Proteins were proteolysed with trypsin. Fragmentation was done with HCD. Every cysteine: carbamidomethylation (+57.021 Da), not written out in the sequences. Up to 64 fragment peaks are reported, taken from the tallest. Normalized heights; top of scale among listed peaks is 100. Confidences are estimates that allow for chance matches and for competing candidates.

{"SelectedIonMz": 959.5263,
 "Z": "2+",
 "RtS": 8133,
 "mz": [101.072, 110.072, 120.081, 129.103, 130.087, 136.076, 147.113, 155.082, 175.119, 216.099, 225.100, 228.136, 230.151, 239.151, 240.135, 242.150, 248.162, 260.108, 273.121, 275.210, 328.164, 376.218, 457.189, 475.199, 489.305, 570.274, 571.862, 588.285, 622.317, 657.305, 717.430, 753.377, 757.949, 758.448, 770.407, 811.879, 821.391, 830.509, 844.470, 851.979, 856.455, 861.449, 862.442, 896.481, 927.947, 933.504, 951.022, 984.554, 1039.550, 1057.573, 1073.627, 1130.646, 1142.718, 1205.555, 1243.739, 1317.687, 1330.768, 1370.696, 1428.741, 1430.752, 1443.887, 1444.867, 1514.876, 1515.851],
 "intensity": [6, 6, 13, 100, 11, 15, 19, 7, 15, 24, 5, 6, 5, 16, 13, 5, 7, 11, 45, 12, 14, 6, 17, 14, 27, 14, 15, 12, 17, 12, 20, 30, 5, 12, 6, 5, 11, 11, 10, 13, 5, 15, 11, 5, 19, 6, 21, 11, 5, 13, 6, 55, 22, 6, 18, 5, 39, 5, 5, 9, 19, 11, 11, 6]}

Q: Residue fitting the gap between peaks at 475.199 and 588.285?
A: The residue mass of leucine or isoleucine (L/I) is 113.084, which matches the gap of 113.086.

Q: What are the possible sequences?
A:
1) SQGMALSLGDKINLSQKK (0.99)

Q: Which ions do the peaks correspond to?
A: 101.072 Imm-Q, 129.103 y1-H2O+, 130.087 y1-NH3+, 147.113 y1+, 216.099 b2+, 228.136 int. IN, 260.108 int. GMA, 273.121 b3+, 275.210 y2+, 457.189 b5-H2O+, 475.199 b5+, 570.274 b6-H2O+, 588.285 b6+, 657.305 b7-H2O+, 717.430 y6+, 757.949 y14++, 830.509 y7+, 851.979 y16++, 951.022 precursor-NH3++, 1073.627 y9+, 1130.646 y10+, 1243.739 y11+, 1330.768 y12+, 1428.741 b14+, 1514.876 y14+

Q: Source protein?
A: Coatomer subunit beta (COPB1, P53618), residues 933 to 950.

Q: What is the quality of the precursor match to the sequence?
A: With a calculated m/z of 959.5249, the error comes to +1.4 ppm.

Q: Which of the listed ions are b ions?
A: b2, b3, b5, b6 and b14.